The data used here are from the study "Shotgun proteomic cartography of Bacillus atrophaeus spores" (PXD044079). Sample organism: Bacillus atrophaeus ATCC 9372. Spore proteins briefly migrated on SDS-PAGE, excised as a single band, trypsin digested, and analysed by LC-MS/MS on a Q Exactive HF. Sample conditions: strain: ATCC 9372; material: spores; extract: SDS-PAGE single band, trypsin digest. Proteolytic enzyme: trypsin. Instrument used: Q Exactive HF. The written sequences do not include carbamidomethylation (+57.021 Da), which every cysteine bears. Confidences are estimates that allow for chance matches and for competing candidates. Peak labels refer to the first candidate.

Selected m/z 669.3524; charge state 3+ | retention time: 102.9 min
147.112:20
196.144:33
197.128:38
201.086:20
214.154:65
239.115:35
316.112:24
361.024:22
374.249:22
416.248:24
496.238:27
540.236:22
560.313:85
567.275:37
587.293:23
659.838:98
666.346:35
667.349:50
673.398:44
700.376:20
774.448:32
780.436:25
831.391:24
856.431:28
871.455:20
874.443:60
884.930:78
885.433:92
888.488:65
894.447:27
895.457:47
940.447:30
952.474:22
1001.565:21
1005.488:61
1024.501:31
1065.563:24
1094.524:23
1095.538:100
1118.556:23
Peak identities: [(147.112, "y1 +K"), (374.249, "y3 +AR"), (560.313, "y5 +GE"), (673.398, "y6 +L"), (774.448, "y7 +T"), (888.488, "y8 +N"), (1001.565, "y9 +L"), (587.293, "b5"), (700.376, "b6 +L"), (874.443, "b8 +SS"), (1005.488, "b9 +M"), (1118.556, "b10 +L"), (871.455, "y8-NH3"), (856.431, "b8-H2O")]
Likeliest peptide: GRMEILSSMLNTLGEARK (0.90)
Mods: none | Formula: C83H148N26O27S2 | Calculated mass: 2005.0449 Da | Error: -4.7 ppm | Intensity explained: 33% | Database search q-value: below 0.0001 | Protein match: Polyribonucleotide nucleotidyltransferase (pnp, A0ABM5LWP3) | Position in protein: 530-547 | Species: Bacillus atrophaeus | Observed mass: 2005.035 Da
Looks chimeric with: QIAEDIVASFDK, charge 2, m/z 668.34; its peaks: y4 496.238, y5 567.275, y6 666.346, y8 894.447